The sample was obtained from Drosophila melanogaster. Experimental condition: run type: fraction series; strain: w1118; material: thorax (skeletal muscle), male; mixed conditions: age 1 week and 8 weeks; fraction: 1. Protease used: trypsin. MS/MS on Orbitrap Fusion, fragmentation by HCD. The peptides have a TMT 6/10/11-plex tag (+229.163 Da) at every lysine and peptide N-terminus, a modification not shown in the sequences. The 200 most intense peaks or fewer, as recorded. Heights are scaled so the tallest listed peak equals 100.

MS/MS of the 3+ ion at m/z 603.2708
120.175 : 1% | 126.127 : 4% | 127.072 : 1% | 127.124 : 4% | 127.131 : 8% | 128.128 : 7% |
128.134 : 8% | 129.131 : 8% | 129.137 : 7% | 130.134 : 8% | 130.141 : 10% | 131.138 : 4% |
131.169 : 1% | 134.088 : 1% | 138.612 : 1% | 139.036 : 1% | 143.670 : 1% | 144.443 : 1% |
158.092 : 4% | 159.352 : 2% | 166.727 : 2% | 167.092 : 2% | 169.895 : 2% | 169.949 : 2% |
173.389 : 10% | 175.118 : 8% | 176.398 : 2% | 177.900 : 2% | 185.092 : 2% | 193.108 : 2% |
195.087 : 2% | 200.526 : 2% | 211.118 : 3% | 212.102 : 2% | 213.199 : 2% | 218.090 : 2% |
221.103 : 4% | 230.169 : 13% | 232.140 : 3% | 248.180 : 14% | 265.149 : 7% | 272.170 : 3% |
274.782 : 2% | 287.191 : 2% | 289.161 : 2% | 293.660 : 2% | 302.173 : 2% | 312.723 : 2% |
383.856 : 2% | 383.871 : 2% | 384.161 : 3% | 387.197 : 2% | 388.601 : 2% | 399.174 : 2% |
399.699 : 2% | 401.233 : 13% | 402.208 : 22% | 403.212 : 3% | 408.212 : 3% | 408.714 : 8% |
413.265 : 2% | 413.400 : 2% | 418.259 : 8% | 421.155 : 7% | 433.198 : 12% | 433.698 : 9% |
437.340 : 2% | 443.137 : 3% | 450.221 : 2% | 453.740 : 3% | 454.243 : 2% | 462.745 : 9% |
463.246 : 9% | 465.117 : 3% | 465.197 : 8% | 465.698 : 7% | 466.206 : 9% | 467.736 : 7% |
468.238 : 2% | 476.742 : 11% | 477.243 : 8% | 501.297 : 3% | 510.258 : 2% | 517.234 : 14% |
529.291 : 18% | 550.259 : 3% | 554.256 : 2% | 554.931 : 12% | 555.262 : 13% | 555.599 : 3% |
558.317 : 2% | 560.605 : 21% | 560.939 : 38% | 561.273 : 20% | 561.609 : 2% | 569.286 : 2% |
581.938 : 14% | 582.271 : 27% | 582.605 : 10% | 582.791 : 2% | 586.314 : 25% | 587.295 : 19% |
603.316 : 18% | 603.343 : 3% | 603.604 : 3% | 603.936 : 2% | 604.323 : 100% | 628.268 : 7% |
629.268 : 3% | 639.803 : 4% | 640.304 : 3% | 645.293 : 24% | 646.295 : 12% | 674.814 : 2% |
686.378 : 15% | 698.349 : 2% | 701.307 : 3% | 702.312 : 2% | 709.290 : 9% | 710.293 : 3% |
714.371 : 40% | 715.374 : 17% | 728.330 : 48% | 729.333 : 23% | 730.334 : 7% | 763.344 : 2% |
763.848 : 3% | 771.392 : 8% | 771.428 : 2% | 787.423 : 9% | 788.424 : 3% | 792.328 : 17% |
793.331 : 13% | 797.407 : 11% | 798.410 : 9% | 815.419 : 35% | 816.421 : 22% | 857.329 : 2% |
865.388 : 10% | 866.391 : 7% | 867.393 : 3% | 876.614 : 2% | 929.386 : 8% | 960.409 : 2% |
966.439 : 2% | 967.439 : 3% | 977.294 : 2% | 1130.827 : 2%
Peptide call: GNQGQTHM[Oxidation]QDSM[Oxidation]GR
Chance of being right: 99%
Molecular formula: C66[13C]4H115N24[15N]O27S2 | Mass error: -1.9 ppm | Bonds covered: 11 of 13 | Precursor neutral mass: 1806.791 Da
Fragment assignments:
* 126.127 = reporter ion
* 127.124 = reporter ion
* 127.131 = reporter ion
* 128.128 = reporter ion
* 128.134 = reporter ion
* 129.131 = reporter ion
* 129.137 = reporter ion
* 130.134 = reporter ion
* 130.141 = reporter ion
* 131.138 = reporter ion
* 158.092 = y1-NH3
* 175.118 = y1
* 230.169 = intact tag
* 232.140 = y2
* 287.191 = b1
* 401.233 = b2
* 402.208 = y4-CH4SO
* 403.212 = y4-CH4SO iso1
* 466.206 = y4
* 467.736 = b7-H2O²⁺
* 468.238 = b7-H2O²⁺ iso1
* 476.742 = b7²⁺
* 477.243 = b7²⁺ iso1
* 501.297 = a3
* 517.234 = y5-CH4SO
* 529.291 = b3
* 550.259 = b8²⁺
* 558.317 = a4
* 569.286 = b4-NH3
* 581.938 = precursor-CH4SO³⁺
* 582.271 = precursor-CH4SO³⁺ iso1
* 582.605 = precursor-CH4SO³⁺ iso2
* 586.314 = b4
* 645.293 = y6-CH4SO
* 646.295 = y6-CH4SO iso1
* 686.378 = a5
* 709.290 = y6
* 710.293 = y6 iso1
* 714.371 = b5
* 715.374 = b5 iso1
* 787.423 = a6
* 788.424 = a6 iso1
* 792.328 = y7-CH4SO
* 793.331 = y7-CH4SO iso1
* 797.407 = b6-H2O
* 798.410 = b6-H2O iso1
* 815.419 = b6
* 816.421 = b6 iso1
* 929.386 = y8-CH4SO